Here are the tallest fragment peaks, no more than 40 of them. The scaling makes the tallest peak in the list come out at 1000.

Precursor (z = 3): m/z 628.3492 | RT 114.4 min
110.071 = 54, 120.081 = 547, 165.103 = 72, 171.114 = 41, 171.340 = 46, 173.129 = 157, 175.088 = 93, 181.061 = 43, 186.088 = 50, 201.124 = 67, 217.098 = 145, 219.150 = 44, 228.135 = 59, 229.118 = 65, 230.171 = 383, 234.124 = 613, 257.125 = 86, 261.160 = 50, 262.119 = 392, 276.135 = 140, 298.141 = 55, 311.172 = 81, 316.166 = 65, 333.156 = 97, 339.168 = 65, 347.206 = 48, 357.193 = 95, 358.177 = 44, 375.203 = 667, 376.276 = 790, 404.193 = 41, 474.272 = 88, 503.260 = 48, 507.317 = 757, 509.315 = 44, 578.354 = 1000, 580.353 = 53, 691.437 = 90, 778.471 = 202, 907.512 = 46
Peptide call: NFLVFQGAVESIAMK[+229.1629] (0.99)
Molecular formula: C84[13C]4H140N19[15N]O23S; Error: +1.7 ppm; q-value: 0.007; Species: Homo sapiens; Stretches of unproven order: N1-F2, F5-V9
Peak identities: 120.081 is imm. F | 171.114 is internal AV | 173.129 is internal SI-CO | 186.088 is internal QG | 201.124 is internal SI | 228.135 is internal GAV | 229.118 is internal VE | 230.171 is cleaved tag | 234.124 is a2 | 257.125 is internal QGA | 261.160 is internal FL | 262.119 is b2 | 276.135 is internal FQ | 333.156 is internal FQG | 347.206 is a3 | 357.193 is b3-H2O | 358.177 is b3-NH3 | 375.203 is b3 | 376.276 is y1 | 404.193 is internal FQGA | 474.272 is b4 | 507.317 is y2 | 578.354 is y3 | 691.437 is y4 | 778.471 is y5 | 907.512 is y6

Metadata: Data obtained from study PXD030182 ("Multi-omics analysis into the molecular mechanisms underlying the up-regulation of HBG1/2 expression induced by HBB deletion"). Species of origin: Homo sapiens. FASP trypsin digestion, 6-plex TMT labelling, HPLC peptide fractionation, TiO2 phosphopeptide enrichment; nano-LC (EASY-nLC 1000) C18 gradient with formic acid/acetonitrile, Orbitrap Exploris 480, DDA top-15 HCD. Sample conditions: strain: HUDEP2; material: cells; mixed conditions: wild type and HBB knockout. Enzyme: trypsin. Fragmented using HCD.